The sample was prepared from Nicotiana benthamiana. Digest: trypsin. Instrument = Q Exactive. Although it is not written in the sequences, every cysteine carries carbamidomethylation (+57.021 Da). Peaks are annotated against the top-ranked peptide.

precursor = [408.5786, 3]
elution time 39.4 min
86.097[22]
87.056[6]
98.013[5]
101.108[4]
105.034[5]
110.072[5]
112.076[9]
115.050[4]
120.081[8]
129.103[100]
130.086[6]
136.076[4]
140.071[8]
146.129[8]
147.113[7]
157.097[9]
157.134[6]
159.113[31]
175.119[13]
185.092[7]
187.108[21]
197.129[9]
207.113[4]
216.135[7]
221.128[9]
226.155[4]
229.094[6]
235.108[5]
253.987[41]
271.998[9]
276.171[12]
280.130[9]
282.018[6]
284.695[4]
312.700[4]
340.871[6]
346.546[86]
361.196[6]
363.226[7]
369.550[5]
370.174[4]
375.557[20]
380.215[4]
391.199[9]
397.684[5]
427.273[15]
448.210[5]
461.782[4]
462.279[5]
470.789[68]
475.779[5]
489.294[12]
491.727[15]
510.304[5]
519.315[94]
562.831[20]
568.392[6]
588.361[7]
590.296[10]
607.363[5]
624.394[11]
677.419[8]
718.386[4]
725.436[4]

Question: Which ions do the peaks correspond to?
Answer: 101.108 [immonium K]; 159.113 [a2]; 175.119 [y1]; 187.108 [b2]; 312.700 [y5 2+]; 346.546 [y9 3+]; 363.226 [y6 2+]; 375.557 [y10 3+]; 427.273 [y7 2+]; 461.782 [y8-H2O 2+]; 462.279 [y8-NH3 2+]; 470.789 [y8 2+]; 510.304 [y9-H2O 2+]; 519.315 [y9 2+]; 562.831 [y10 2+]; 607.363 [y5-NH3]; 624.394 [y5]; 725.436 [y6]

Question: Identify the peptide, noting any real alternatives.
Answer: VSPSKTPVRPR 99%